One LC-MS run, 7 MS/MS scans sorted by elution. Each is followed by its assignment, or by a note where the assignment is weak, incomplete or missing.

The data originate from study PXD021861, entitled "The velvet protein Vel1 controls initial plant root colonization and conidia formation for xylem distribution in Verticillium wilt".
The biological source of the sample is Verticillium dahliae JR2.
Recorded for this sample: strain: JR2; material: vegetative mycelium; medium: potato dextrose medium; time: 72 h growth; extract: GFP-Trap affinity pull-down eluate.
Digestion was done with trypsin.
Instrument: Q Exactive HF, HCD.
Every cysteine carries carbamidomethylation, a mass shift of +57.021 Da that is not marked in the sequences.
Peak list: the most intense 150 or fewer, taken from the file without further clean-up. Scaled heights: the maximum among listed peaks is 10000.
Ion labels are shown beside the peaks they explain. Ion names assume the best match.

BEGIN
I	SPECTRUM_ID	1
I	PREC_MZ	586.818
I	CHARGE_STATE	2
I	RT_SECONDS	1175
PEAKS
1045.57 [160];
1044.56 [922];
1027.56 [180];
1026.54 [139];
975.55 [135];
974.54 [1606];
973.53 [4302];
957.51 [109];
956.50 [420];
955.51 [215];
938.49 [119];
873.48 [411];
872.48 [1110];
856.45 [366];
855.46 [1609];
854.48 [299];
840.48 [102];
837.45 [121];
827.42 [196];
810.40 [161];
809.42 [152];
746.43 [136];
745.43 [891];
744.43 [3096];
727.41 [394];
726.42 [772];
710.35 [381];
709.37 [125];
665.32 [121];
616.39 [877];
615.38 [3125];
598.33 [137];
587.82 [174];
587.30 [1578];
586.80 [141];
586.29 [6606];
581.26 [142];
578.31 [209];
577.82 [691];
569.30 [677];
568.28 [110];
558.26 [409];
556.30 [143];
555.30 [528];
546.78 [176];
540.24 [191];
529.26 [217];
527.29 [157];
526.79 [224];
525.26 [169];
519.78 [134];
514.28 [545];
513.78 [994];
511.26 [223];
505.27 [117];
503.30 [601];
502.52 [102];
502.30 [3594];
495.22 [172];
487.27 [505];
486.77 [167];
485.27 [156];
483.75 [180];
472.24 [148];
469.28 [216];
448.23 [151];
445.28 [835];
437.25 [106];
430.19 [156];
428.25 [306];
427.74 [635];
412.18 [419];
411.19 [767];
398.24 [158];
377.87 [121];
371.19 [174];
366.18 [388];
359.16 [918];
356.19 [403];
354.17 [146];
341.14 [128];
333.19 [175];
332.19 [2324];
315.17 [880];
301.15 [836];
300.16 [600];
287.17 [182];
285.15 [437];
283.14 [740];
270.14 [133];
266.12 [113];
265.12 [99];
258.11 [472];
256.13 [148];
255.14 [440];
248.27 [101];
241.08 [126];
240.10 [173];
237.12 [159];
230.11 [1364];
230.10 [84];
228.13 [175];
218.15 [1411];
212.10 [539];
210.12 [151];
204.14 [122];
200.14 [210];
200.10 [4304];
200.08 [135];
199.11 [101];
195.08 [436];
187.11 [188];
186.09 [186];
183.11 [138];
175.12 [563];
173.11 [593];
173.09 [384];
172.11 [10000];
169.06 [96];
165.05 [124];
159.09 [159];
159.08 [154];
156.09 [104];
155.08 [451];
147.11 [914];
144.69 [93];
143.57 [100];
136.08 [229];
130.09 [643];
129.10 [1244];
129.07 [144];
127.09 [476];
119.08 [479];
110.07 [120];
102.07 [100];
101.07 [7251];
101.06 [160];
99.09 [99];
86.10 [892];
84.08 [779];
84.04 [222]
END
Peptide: unknown
Precursor neutral mass: 1171.621 Da

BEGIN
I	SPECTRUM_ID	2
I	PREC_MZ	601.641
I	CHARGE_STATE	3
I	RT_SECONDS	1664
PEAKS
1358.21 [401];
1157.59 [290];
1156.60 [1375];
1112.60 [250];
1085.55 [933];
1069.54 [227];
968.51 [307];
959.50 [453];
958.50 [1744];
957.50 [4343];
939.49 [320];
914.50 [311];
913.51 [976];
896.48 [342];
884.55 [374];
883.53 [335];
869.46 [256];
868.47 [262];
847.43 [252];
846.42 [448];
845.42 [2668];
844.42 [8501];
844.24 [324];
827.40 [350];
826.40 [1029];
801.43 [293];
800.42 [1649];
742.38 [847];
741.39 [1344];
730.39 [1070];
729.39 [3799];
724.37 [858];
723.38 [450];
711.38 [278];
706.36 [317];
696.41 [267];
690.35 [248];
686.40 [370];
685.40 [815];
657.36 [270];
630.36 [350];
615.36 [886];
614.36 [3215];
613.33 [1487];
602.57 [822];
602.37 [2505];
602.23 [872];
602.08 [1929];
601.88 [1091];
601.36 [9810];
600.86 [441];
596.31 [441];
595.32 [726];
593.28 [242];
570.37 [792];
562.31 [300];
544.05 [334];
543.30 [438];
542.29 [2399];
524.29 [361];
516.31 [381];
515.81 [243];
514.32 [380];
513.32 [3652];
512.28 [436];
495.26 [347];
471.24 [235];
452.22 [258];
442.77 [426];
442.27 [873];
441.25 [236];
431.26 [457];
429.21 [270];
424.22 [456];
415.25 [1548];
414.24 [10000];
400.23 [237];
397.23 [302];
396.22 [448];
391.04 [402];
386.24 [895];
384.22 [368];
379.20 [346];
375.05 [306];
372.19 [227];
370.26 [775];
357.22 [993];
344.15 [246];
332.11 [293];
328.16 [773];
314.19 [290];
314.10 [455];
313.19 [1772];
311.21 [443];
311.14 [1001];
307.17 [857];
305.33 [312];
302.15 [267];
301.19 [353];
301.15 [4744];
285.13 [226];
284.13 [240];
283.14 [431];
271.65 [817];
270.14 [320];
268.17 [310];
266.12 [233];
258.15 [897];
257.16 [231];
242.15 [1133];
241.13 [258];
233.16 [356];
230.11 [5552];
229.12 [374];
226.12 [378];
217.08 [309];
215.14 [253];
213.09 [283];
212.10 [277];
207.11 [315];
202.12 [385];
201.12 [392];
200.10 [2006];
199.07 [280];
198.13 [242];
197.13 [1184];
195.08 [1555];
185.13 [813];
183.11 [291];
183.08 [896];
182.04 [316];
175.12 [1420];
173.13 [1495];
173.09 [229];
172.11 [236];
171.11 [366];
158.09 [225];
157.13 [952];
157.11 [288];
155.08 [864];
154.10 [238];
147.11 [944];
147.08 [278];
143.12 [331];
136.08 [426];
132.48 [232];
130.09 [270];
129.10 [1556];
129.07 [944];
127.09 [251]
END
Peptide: unknown
Precursor neutral mass: 1801.901 Da

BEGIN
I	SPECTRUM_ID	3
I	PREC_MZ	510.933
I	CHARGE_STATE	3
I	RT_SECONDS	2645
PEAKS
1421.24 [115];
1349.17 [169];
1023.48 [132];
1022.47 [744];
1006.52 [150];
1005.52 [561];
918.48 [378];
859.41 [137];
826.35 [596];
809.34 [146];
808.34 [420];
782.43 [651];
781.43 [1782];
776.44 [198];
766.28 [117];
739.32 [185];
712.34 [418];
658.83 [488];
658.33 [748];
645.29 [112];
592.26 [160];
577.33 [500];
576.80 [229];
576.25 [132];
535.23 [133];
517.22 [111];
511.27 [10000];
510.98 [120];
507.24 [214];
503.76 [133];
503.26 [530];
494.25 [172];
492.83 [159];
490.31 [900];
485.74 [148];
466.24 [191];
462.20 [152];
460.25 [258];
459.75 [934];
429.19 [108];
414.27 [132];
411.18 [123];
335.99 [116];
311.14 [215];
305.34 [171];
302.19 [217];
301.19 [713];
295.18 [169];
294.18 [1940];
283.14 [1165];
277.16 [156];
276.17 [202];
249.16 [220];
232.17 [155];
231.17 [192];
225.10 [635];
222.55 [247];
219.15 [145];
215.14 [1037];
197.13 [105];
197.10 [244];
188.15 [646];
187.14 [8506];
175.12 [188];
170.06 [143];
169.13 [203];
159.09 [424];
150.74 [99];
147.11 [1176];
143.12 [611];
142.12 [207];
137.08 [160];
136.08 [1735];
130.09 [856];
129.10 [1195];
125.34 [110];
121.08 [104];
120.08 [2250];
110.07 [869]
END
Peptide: no peptide assigned
Precursor neutral mass: 1529.777 Da

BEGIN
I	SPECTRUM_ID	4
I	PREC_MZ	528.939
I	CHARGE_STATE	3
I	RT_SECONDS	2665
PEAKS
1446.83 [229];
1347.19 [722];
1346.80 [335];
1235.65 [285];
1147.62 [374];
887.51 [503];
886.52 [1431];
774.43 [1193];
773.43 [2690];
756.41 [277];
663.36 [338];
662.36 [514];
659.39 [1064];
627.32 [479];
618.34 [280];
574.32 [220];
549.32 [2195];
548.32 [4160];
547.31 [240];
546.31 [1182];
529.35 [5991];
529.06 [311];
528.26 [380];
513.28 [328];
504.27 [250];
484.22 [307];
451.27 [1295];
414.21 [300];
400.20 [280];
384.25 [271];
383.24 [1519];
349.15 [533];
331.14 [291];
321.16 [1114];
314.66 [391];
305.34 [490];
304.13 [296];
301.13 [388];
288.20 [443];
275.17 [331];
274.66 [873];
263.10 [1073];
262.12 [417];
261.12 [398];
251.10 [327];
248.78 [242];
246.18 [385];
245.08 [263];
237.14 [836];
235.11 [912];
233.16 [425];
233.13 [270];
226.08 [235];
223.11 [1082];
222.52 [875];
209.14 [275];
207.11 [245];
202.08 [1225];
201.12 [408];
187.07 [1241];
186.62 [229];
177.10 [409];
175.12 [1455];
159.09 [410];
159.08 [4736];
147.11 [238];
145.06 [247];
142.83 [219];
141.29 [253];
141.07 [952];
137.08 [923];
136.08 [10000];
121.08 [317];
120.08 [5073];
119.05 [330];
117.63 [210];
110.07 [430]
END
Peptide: not identified
Precursor neutral mass: 1583.795 Da

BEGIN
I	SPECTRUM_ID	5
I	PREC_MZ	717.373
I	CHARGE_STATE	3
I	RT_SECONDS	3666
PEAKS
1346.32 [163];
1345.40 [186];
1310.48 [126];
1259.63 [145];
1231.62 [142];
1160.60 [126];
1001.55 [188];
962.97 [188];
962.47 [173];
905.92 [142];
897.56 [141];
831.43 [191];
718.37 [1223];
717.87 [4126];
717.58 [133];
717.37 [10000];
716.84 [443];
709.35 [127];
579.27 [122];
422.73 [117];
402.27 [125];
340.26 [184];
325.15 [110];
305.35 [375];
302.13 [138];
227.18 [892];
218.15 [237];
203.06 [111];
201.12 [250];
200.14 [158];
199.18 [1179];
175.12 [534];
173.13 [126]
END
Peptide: no peptide assigned
Precursor neutral mass: 2149.097 Da

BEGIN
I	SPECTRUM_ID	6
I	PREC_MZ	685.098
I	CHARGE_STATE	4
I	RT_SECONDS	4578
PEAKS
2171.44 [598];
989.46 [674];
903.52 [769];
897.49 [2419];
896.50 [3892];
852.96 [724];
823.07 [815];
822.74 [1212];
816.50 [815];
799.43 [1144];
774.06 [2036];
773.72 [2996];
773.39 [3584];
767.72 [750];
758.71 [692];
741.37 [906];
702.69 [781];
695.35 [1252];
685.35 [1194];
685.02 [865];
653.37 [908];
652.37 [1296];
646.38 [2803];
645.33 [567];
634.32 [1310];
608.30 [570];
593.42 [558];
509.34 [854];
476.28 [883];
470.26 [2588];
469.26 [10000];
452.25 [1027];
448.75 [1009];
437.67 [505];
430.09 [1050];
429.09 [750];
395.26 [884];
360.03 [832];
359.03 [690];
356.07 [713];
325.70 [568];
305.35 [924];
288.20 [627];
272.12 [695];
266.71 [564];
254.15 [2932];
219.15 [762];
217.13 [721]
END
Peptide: unassigned
Precursor neutral mass: 2736.363 Da

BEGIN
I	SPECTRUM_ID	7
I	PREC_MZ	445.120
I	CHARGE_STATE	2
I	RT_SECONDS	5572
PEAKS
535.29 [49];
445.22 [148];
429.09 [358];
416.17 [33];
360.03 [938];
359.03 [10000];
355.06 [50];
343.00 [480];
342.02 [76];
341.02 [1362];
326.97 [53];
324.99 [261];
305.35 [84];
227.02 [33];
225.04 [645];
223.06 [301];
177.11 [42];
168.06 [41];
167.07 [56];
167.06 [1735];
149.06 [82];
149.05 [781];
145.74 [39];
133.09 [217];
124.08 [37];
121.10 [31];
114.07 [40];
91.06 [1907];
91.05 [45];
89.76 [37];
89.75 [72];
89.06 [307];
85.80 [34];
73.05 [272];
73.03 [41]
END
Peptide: unknown
Precursor neutral mass: 888.225 Da